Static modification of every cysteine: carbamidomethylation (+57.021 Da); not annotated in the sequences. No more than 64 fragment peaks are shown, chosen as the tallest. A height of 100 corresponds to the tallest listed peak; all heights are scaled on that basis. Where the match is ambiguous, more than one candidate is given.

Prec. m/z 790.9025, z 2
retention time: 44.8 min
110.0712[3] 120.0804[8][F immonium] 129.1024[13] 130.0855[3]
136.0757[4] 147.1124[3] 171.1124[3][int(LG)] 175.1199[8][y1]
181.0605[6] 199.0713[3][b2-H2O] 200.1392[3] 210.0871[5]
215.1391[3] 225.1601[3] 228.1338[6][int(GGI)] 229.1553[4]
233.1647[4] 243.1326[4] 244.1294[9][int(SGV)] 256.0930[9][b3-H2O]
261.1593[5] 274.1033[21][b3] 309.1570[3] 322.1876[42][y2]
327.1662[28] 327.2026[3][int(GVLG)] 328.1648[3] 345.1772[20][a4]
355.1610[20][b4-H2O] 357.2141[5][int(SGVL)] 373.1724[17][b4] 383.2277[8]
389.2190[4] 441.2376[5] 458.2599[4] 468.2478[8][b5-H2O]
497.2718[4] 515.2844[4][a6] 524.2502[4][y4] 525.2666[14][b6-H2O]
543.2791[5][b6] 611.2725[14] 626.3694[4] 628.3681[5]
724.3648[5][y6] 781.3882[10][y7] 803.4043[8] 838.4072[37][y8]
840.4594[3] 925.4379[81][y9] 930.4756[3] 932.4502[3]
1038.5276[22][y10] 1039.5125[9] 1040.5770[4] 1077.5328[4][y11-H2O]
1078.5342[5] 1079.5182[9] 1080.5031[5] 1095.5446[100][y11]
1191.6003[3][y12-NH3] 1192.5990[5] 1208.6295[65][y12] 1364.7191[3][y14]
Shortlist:
* ESGVLGLSGGISSDFR - almost certain, 99%
Formula: C67H109N19O25; Precursor error: +3.9 ppm; Explained intensity: 73%; Backbone bonds with an ion: 12 of 15; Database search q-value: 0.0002; Protein match: Acetate kinase (ackA, B0M9X0); Location: 272-287; Taxon: Anaerostipes caccae; Residues whose order the peaks leave open: E1-S2, I11-S12, S13-D14

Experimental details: Species in the dataset: Anaerostipes caccae and Pseudoramibacter alactolyticus. The peptides come from proteins digested with trypsin. The fragmentation method was HCD, and the measurements were made on Q Exactive.